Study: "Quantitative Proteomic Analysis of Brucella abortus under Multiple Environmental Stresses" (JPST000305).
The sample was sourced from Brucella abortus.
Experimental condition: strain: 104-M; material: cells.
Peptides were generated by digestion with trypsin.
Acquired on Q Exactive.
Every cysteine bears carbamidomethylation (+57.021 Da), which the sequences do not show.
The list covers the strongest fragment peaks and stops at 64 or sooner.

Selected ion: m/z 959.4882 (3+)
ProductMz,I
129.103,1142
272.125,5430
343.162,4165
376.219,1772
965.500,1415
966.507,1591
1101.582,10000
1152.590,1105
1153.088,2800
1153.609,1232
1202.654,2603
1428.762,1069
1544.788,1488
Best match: DGVAMVNFLSWIDAQKPGTIDEISAAK, probability 0.90
PTMs: none; Formula: C128H202N32O41S; Bonds covered: 7 of 26; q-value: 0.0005; From protein: Aminopeptidase P (BruAb1_1413, Q57C91); Precursor neutral mass: 2875.443 Da; Order taken from the database: D1-V3, M5-V6, N7-L9, S10-D13, A14-K16, P17-I23, S24-K27
Fragment matches: 129.103 y1-H2O | 272.125 b3 | 343.162 b4 | 376.219 y4 | 965.500 y18^2 | 1101.582 y11 | 1152.590 y21^2 | 1153.088 y21^2 M+1 | 1428.762 y14